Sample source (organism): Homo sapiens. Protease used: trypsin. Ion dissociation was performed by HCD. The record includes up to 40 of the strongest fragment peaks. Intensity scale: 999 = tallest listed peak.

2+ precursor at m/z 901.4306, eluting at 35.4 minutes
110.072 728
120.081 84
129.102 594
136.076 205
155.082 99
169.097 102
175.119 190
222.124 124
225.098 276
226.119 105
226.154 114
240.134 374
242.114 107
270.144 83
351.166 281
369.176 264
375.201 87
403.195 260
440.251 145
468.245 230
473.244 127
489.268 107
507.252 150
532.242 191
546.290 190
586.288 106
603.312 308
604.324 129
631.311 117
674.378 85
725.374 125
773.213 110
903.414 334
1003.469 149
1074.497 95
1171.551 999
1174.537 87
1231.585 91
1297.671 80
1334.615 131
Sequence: [Gln->pyro-Glu]-QKEVYPATPAC[Carbamidomethyl]TPSNR
Assignment confidence: 99%
Molecular formula: C77H120N22O26S | Calculated mass: 1800.8465 Da | Intensity explained: 49% | Cleavages seen: 8 of 15 | Source protein: Pyrin and HIN domain-containing protein 1 (PYHIN1, Q6K0P9) | Order taken from the database: Q1-K2, T8-T12, P13-N15
Fragment assignments: immonium Y 136.076; int PA 169.097; y1 175.119; b2-H2O 222.124; b2 240.134; int PAT 270.144; b3-H2O 351.166; b3 369.176; a4 440.251; b4 468.245; y4 473.244; y11^2 586.288; a5 603.312; b5 631.311; y9 1003.469; y10 1074.497; y11 1171.551; y12 1334.615